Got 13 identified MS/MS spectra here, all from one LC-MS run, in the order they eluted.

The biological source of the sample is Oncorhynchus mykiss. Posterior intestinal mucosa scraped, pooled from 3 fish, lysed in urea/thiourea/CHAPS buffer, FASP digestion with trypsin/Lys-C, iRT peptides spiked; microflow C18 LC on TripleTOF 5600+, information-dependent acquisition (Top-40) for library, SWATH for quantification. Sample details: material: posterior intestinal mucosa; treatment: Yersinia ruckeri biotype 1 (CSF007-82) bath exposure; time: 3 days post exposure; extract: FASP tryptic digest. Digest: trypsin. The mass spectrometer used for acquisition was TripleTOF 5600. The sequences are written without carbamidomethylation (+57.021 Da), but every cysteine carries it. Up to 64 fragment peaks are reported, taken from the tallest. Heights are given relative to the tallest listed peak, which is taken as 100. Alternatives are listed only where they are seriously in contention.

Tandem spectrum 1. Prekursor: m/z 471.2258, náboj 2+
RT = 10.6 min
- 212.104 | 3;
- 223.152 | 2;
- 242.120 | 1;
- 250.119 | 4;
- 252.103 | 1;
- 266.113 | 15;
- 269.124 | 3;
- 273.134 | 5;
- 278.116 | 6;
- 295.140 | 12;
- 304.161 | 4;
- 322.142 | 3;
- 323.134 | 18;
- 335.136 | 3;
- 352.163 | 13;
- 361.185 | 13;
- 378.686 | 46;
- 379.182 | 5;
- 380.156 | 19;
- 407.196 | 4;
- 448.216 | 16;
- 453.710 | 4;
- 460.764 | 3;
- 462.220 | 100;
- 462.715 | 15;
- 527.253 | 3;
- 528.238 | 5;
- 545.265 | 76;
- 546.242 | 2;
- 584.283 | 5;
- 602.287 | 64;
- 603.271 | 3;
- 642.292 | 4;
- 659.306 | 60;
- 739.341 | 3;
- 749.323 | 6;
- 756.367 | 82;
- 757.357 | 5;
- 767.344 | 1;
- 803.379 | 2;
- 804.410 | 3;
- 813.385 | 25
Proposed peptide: QGPGGPSGER
Probability correct: 99%
Close rivals: n/a
Fragment assignments:
212.104 → int(GPG)
266.113 → b3-NH3
269.124 → int(GPGG)
273.134 → y5²⁺
304.161 → y2
323.134 → b4-NH3
361.185 → y3
378.686 → y8²⁺
380.156 → b5-NH3
407.196 → y9²⁺
448.216 → y4
462.220 → prec-H2O²⁺
462.715 → prec-NH3²⁺
527.253 → y5-H2O
528.238 → y5-NH3
545.265 → y5
584.283 → y6-H2O
602.287 → y6
642.292 → y7-NH3
659.306 → y7
739.341 → y8-NH3
749.323 → b9-H2O
756.367 → y8
767.344 → b9
813.385 → y9

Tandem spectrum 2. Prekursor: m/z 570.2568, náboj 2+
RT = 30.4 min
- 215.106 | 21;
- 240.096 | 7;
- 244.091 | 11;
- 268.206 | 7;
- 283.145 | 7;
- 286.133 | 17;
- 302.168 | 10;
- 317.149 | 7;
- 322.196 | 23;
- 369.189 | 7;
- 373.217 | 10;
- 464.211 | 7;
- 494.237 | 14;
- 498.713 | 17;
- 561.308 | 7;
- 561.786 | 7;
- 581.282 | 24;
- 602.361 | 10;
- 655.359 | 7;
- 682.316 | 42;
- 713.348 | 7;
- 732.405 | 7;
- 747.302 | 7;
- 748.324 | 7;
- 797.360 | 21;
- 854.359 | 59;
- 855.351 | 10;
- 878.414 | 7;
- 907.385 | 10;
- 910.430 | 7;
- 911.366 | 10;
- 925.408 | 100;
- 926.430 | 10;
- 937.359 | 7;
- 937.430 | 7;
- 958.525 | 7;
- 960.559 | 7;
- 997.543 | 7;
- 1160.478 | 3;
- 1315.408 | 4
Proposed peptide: DVAGDTSGDFR
Probability correct: 90%
Close rivals: n/a
Fragment assignments:
215.106 → b2
494.237 → y4
682.316 → y6
854.359 → y8
907.385 → y9-H2O
925.408 → y9

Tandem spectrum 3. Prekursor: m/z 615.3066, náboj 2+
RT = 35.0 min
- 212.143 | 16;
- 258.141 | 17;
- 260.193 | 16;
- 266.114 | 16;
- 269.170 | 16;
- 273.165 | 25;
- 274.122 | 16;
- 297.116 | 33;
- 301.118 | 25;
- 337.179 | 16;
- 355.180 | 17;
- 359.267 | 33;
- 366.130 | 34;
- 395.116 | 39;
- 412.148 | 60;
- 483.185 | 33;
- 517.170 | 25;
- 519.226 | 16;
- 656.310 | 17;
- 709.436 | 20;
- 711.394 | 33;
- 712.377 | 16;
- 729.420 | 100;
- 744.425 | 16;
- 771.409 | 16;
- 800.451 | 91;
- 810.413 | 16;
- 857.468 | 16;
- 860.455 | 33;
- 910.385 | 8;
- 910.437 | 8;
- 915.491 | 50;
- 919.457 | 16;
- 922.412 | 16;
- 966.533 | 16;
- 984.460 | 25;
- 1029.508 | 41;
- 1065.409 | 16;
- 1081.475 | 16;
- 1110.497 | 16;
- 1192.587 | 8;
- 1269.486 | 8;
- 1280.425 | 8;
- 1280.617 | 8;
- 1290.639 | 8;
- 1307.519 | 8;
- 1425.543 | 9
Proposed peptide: EANDADPASVIK
Probability correct: 99%
Close rivals: n/a
Fragment assignments:
260.193 → y2
297.116 → b3-H2O
359.267 → y3
412.148 → b4-H2O
483.185 → b5-H2O
711.394 → y7-H2O
712.377 → y7-NH3
729.420 → y7
800.451 → y8
915.491 → y9
1029.508 → y10

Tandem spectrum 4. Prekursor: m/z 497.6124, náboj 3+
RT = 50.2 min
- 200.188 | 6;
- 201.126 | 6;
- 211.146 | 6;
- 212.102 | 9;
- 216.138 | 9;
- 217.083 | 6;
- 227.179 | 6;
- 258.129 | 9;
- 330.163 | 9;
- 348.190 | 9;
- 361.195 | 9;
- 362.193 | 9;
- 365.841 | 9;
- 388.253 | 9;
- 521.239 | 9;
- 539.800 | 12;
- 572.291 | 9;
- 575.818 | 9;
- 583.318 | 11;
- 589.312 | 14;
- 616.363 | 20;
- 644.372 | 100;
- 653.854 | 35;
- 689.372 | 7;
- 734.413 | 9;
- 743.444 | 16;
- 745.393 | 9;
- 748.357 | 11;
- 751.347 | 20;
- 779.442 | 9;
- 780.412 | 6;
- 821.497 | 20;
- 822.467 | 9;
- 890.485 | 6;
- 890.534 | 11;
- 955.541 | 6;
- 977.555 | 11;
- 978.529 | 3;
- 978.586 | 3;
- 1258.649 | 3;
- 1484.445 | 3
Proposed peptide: LALDTSFVPNTGKK
Probability correct: 90%
Close rivals: n/a
Fragment assignments:
539.800 → y10²⁺
583.318 → b6-H2O
644.372 → y6
653.854 → y12²⁺
689.372 → y13²⁺
743.444 → y7
977.555 → y9

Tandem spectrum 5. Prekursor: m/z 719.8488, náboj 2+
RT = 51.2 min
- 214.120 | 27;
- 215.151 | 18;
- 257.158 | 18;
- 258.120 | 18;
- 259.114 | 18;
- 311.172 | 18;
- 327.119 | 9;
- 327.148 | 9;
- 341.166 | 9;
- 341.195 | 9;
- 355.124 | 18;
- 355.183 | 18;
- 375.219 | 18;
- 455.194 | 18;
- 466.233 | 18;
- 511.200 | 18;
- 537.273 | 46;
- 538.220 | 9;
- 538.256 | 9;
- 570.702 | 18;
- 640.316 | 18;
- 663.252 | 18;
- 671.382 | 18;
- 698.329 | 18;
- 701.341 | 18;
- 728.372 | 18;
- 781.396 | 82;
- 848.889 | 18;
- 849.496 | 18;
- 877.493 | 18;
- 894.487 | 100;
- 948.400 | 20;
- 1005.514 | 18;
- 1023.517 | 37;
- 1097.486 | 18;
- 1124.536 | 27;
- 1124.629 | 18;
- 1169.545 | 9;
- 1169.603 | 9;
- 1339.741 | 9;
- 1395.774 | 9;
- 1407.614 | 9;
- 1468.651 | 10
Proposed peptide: AENTELMLAYQR
Probability correct: 90%
Close rivals: n/a
Fragment assignments:
466.233 → y3
537.273 → y4
781.396 → y6
894.487 → y7
1005.514 → y8-H2O
1023.517 → y8

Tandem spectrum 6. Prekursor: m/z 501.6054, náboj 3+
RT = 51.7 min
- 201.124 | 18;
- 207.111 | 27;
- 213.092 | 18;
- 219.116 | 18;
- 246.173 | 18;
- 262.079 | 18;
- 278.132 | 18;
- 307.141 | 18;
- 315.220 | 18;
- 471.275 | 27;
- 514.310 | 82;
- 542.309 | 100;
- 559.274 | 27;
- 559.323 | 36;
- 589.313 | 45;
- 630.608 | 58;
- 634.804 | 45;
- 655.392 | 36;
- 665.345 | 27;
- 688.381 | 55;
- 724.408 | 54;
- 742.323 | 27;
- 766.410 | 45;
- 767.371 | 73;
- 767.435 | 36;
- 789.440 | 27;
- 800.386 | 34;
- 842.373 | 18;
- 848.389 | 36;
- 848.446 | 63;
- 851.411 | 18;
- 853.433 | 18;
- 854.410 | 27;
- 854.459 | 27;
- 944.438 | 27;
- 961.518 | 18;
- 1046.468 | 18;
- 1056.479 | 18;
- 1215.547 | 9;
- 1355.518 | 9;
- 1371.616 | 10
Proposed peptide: RVSAGALCELALDK
Probability correct: 90%
Close rivals: n/a
Fragment assignments:
315.220 → a3
471.275 → b5
514.310 → a6
542.309 → b6
655.392 → b7
665.345 → y13-NH3²⁺
688.381 → y6
961.518 → y8

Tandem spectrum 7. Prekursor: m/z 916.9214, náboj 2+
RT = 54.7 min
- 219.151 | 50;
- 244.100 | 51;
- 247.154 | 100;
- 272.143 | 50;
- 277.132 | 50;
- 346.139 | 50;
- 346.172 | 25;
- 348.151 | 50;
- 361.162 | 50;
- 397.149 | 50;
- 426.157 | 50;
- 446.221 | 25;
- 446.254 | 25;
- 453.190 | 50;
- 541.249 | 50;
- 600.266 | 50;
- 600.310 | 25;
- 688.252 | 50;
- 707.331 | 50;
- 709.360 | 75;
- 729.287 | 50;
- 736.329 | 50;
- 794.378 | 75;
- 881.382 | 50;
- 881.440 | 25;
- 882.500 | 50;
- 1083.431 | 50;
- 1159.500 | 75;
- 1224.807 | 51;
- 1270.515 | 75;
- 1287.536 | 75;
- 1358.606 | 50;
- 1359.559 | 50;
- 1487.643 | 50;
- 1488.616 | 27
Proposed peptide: VFVEAQDYSGDDFNVK
Probability correct: 90%
Close rivals: n/a
Fragment assignments:
219.151 → a2
794.378 → y7
1159.500 → y10
1270.515 → y11-NH3
1287.536 → y11
1358.606 → y12
1487.643 → y13

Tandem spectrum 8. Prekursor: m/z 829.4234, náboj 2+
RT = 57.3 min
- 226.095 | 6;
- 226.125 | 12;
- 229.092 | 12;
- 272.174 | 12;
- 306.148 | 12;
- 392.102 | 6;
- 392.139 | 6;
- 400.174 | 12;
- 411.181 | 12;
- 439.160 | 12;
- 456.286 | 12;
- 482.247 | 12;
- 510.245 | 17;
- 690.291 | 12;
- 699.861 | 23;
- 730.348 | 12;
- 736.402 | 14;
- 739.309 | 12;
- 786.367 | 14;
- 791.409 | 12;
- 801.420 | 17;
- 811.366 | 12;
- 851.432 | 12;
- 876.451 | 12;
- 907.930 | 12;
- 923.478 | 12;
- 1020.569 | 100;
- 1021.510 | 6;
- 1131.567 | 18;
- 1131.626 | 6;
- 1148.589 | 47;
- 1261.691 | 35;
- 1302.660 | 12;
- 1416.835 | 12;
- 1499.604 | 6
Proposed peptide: VCHLQGINVVDFTR
Probability correct: 90%
Close rivals: n/a
Fragment assignments:
482.247 → a4
510.245 → b4
699.861 → y12²⁺
736.402 → y6
1021.510 → b9
1131.567 → y10-NH3
1148.589 → y10
1261.691 → y11

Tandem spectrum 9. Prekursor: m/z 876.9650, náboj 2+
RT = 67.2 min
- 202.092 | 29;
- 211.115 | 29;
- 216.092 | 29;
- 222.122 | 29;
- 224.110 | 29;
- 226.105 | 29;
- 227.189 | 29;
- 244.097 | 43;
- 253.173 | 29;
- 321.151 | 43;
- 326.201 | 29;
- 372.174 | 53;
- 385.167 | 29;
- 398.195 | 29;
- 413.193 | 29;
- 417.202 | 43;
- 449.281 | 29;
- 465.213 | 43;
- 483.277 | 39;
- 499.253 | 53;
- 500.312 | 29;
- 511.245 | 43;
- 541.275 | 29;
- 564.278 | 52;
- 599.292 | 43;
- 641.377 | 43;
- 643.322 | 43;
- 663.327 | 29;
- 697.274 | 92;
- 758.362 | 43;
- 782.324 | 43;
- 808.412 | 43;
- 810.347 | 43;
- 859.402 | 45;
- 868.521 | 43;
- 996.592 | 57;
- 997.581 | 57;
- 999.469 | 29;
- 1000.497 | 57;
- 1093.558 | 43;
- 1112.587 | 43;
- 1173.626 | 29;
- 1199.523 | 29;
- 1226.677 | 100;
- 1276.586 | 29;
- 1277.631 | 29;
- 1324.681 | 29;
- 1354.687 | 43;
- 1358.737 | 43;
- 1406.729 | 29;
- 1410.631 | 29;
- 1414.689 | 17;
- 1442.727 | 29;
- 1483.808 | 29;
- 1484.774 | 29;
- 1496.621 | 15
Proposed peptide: LREELLLENFSAYR
Probability correct: 90%
Close rivals: n/a
Fragment assignments:
321.151 → y2-NH3
511.245 → b4-NH3
643.322 → y5
996.592 → b8
999.469 → y8
1112.587 → y9
1354.687 → y11

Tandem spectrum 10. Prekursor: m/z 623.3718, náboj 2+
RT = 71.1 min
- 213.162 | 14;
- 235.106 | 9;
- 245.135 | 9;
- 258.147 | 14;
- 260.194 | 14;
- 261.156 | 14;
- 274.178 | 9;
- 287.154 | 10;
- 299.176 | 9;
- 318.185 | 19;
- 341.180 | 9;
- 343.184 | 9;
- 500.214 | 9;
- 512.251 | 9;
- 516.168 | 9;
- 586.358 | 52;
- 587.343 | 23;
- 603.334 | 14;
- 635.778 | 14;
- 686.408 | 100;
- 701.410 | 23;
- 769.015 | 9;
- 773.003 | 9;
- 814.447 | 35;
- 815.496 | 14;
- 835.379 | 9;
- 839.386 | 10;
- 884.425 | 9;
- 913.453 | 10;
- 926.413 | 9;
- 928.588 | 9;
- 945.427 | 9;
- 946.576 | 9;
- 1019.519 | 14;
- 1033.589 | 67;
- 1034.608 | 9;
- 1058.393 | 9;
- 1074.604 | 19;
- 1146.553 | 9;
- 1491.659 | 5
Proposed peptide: VLSFIPVTELK
Probability correct: 90%
Close rivals: n/a
Fragment assignments:
213.162 → b2
260.194 → y2
686.408 → y6
946.576 → y8
1033.589 → y9

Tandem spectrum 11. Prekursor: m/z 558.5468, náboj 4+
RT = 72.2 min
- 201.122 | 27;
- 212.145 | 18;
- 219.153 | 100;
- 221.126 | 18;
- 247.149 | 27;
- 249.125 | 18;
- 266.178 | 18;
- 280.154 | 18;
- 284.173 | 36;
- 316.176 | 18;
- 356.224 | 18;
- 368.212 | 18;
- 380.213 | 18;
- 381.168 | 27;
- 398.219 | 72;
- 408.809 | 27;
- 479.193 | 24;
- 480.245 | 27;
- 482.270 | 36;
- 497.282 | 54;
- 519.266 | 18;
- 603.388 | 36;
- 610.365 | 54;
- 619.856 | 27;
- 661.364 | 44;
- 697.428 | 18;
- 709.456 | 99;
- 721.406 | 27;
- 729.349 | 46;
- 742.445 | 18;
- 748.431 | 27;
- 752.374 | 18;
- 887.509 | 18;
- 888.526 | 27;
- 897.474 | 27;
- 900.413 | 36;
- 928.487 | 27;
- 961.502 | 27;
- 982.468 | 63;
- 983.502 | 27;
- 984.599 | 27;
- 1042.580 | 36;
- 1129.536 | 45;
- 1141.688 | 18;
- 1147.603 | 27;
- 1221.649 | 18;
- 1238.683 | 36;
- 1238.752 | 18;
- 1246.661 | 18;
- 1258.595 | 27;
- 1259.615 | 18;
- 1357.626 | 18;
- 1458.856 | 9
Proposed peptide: FVEGYFIHPVGFEVLVNHK
Probability correct: 90%
Close rivals: n/a
Fragment assignments:
219.153 → a2
247.149 → b2
284.173 → y2
398.219 → y3
497.282 → y4
610.365 → y5
619.856 → y11²⁺
928.487 → y16²⁺
1042.580 → y9
1221.649 → y11-NH3
1238.683 → y11

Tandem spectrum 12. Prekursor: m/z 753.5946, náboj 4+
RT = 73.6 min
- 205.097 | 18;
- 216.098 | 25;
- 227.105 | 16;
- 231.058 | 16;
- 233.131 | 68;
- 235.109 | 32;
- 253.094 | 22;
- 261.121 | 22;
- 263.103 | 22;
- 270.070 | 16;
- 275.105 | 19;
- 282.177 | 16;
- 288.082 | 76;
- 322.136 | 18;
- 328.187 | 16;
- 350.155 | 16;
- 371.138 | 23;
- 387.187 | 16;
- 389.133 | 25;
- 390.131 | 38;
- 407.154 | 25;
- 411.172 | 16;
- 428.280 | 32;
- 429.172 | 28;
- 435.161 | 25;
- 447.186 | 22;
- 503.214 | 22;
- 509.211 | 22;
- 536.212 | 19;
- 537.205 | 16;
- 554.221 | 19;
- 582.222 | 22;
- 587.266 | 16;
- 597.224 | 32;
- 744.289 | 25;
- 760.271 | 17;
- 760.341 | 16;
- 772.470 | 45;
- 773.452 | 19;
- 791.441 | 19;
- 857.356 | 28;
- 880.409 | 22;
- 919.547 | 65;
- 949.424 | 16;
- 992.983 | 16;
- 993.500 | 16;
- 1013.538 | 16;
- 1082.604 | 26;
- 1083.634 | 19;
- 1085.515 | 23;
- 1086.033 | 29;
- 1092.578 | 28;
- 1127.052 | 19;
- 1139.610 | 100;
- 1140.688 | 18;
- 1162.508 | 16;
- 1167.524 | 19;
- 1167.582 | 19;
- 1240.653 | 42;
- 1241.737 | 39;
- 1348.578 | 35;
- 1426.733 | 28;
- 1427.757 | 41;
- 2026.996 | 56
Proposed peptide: GDDFFPYADSAHDFWTGYFTSRPALK
Probability correct: 90%
Close rivals: n/a
Fragment assignments:
270.070 → b3-H2O
288.082 → b3
322.136 → int(TGY)
428.280 → y4
447.186 → int(PYAD)
554.221 → a5
582.222 → b5
772.470 → y7
919.547 → y8
1082.604 → y9
1085.515 → y19²⁺
1139.610 → y10
1240.653 → y11
1426.733 → y12

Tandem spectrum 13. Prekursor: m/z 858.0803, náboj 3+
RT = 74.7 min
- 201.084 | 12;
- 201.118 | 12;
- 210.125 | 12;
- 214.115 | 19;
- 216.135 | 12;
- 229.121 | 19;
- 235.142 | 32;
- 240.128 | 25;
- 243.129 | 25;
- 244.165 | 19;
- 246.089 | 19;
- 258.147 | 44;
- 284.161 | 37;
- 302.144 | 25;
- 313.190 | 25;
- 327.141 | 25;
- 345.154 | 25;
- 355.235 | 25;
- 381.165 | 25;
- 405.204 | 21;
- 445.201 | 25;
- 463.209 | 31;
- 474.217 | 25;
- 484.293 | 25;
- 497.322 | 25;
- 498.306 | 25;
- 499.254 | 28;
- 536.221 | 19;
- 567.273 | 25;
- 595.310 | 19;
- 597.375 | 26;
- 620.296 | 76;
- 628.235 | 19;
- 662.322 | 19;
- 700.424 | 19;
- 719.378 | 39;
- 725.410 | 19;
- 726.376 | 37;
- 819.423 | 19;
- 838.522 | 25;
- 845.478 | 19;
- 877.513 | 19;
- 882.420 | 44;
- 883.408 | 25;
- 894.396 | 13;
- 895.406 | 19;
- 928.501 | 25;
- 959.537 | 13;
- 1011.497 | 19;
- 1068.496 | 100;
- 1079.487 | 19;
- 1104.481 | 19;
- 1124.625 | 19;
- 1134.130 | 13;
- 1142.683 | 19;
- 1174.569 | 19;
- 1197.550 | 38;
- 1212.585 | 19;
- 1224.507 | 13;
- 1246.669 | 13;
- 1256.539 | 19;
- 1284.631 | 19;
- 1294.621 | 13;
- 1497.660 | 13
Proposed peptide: ILQAAVEIGYDAMEGEYVNMVEK
Probability correct: 90%
Close rivals: n/a
Fragment assignments:
258.147 → y2-H2O
302.144 → y5-NH3²⁺
313.190 → int(LQA)
355.235 → b3
620.296 → y5
719.378 → y6
725.410 → b7
877.513 → b9-H2O
1011.497 → y8
1068.496 → y9
1197.550 → y10